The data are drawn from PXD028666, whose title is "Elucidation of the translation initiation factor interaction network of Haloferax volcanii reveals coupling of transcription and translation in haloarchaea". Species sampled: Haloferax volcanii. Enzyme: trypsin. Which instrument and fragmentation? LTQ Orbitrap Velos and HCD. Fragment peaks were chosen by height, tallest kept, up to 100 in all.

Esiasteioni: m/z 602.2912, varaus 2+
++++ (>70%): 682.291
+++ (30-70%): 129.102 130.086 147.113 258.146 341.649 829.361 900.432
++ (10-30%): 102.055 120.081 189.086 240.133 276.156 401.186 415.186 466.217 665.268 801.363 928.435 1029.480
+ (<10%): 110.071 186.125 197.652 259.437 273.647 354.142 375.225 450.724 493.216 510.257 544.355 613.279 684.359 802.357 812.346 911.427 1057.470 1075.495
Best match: SEHRGDFVEK
Confidence in the match: confident
Mods: none; Molecular formula: C51H78N16O18; Precursor error: -0.1 ppm; Bonds covered: 5 of 9; Measured neutral mass: 1202.568 Da
Peak identities:
147.113: y1+
276.156: y2+
375.225: y3+
354.142: b3+
682.291: b6+
341.649: b6++
829.361: b7+
415.186: b7++
928.435: b8+
1057.470: b9+
129.102: y1-H2O+
130.086: y1-NH3+
258.146: y2-H2O+
493.216: b4-NH3+
665.268: b6-NH3+
189.086: a2+
801.363: a7+
900.432: a8+
1029.480: a9+
466.217: internal HRGD
102.055: Imm-E
110.071: Imm-H
120.081: Imm-F